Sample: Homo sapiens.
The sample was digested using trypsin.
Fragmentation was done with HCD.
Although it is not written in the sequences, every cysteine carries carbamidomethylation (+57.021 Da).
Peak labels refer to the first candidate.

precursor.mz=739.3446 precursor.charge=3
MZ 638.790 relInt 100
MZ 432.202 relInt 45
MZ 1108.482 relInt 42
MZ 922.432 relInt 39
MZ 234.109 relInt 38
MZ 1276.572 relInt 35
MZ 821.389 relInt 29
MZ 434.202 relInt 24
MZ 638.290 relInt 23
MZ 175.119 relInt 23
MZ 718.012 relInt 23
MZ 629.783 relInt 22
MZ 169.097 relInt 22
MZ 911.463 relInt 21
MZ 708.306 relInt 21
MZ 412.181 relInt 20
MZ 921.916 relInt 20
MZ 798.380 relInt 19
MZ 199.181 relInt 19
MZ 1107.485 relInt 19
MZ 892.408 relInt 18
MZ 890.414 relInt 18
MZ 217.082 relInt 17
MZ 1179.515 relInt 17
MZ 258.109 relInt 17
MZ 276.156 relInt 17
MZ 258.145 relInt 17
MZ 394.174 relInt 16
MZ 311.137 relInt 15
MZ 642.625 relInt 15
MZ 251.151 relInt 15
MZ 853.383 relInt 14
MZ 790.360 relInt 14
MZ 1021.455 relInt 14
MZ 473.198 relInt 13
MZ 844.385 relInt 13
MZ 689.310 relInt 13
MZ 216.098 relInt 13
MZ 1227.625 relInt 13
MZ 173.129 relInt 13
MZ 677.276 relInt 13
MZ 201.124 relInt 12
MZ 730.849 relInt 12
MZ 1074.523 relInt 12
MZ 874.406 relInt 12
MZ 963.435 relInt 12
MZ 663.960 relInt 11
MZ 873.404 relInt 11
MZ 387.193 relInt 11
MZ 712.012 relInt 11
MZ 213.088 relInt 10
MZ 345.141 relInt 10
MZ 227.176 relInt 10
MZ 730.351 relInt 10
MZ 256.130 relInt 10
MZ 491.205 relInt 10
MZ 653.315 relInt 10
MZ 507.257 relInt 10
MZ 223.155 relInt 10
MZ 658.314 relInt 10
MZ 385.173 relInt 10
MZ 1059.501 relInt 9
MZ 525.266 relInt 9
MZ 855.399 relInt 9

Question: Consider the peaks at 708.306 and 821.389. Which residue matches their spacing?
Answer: The step is 113.083; leucine or isoleucine (L/I) has residue mass 113.084 and matches it.

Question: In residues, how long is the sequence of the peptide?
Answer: It has 18 residues.

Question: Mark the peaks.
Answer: y2+ +EK = 276.156, y5++ +TDE = 311.137, y6+ +S = 708.306, y7+ +I = 821.389, y8+ +T = 922.432, y9+ +H = 1059.501, y14++ = 853.383, y15++ +H = 921.916, y16+++ +M(ox) = 663.960, b2+ +LL = 227.176, b13++ = 798.380, y2-H2O+ = 258.145, y3-H2O+ = 387.193, y14-H2O++ = 844.385, b10-H2O+ = 1276.572, b10-H2O++ = 638.790, b11-H2O++ = 689.310, a2+ = 199.181, prec-CH4SO+++ = 718.012

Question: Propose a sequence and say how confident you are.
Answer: LLM(ox)HLEEM(ox)QHTISTDEEK
Confidence: 99%